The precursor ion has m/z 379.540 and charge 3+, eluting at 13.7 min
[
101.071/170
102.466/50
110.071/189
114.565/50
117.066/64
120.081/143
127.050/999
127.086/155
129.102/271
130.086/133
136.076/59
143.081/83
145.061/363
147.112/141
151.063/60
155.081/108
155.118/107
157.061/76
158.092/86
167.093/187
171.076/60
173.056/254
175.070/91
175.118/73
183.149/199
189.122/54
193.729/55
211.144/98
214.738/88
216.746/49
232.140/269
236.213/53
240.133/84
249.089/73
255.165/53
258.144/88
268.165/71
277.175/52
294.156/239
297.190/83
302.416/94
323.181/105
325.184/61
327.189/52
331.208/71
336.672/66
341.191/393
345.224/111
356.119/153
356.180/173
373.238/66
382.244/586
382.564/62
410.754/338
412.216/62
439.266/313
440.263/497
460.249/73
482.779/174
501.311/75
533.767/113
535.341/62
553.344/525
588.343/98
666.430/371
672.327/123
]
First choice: GDSGGPLIVH(cam)K - probable, 90%
Modified residues: carbamidomethylation on H10
Theoretical neutral mass: 1135.5986 Da
Explained intensity: 56%
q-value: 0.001
Protein match: Complement factor B (CFB, P00751)
Taxon: Homo sapiens
Order taken from the database: G1-D2
Matched peaks:
147.11: y(1) +K
341.19: y(2) +H(cam)
440.26: y(3) +V
553.34: y(4) +I
277.18: y(4) 2+
666.43: y(5) +L
382.24: y(6) 2+ +P
410.75: y(7) 2+ +G
439.27: y(8) 2+ +G
482.78: y(9) 2+ +S
173.06: b(2) +GD
129.10: y(1)-H2O
130.09: y(1)-NH3
323.18: y(2)-H2O
356.12: b(5)-H2O
145.06: a(2)
127.09: int. GP-CO
155.08: int. GP
183.15: int. PL-CO
211.14: int. PL
268.17: int. GPL
294.16: int. VH(cam)
325.18: int. GGPL
110.07: imm(H)

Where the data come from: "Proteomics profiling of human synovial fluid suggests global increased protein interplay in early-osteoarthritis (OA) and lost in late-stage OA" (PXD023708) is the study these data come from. The specimen is from Homo sapiens. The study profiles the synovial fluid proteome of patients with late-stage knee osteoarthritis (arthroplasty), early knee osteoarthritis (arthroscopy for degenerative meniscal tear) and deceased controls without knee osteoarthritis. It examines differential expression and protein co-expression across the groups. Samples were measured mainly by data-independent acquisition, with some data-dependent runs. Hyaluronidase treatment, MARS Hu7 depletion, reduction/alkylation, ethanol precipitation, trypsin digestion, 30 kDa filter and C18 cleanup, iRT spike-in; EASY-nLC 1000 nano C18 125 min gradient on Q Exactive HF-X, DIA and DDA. Recorded for this sample: material: synovial fluid; clinical group: knee osteoarthritis. The enzyme used for digestion was trypsin. Acquisition details: instrument Q Exactive HF-X, fragmentation HCD.